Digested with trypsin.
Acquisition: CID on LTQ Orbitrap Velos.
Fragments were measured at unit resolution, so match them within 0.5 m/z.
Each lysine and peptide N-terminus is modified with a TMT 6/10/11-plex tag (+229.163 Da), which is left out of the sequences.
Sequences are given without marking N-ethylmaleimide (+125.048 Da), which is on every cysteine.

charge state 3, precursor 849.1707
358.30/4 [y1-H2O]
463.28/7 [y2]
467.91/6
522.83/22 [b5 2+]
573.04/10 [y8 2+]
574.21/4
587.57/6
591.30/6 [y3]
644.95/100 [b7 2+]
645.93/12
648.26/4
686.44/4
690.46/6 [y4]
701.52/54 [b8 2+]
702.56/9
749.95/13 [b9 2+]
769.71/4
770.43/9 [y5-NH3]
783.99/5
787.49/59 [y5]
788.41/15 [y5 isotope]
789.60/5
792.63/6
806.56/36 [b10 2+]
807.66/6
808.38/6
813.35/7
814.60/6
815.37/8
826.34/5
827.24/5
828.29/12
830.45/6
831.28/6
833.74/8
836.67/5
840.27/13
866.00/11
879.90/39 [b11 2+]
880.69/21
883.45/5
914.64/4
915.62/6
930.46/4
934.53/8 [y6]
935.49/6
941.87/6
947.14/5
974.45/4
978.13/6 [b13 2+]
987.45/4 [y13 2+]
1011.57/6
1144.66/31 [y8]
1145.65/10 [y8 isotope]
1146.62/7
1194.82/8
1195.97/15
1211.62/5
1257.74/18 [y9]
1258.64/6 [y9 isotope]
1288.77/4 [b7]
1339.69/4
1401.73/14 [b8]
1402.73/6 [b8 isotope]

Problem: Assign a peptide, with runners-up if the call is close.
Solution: TLQKDEDIPLFPVQSK, probability 0.99

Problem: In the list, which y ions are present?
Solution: y2, y3, y4, y5, y6, y8, y9 and y13.